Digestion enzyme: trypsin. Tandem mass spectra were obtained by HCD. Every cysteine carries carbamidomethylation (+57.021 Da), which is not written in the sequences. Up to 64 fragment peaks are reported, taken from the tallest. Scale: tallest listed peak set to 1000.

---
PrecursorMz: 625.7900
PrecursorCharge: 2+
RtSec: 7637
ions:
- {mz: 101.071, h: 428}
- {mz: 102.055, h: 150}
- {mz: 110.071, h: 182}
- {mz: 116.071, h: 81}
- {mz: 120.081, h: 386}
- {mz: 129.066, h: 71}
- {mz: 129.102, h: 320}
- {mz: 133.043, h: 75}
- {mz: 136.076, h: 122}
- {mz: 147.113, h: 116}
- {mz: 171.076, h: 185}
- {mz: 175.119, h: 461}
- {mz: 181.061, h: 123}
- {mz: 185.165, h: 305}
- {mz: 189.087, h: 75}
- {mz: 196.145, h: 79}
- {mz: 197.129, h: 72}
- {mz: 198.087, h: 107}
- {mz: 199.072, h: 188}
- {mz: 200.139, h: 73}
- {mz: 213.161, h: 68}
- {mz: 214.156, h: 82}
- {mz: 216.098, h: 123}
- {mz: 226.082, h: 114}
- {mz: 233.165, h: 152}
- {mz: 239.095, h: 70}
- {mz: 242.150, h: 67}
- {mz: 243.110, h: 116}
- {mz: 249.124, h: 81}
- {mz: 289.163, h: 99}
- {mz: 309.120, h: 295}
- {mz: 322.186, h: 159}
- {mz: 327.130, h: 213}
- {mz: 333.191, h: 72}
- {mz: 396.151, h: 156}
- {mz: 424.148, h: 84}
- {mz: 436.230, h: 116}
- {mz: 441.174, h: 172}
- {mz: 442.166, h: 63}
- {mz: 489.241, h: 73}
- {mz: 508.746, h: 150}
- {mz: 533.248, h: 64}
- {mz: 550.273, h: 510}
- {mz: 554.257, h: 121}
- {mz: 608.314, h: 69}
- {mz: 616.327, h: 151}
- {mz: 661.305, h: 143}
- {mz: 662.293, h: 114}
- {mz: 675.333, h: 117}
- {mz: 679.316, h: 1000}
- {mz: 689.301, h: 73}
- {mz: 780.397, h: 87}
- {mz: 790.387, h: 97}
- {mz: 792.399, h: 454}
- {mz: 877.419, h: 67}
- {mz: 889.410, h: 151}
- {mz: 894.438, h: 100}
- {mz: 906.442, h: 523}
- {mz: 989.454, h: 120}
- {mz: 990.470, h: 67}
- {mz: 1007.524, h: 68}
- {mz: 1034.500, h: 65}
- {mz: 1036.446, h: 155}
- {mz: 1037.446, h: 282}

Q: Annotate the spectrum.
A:
175.119  y1
322.186  y2
436.230  y3
550.273  y4
679.316  y5
792.399  y6
906.442  y7
1034.500  y8
533.248  y4-NH3
661.305  y5-H2O
662.293  y5-NH3
889.410  y7-NH3
508.746  y8-H2O++
199.072  b2-H2O
327.130  b3-H2O
441.174  b4-H2O
554.257  b5-H2O
102.055  a1
189.087  a2
198.087  internal SQ-H2O
216.098  internal SQ
243.110  internal QN
101.071  Imm-Q
120.081  Imm-F

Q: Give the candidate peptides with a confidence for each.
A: {"ESQNLENNFR": "99%"}

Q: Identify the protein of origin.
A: SUN domain-containing protein 3 (SUN3, Q8TAQ9), residues 112 to 121.

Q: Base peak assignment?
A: For m/z 679.316, the assignment is y5: the last 5 residues (ENNFR), charge 1+.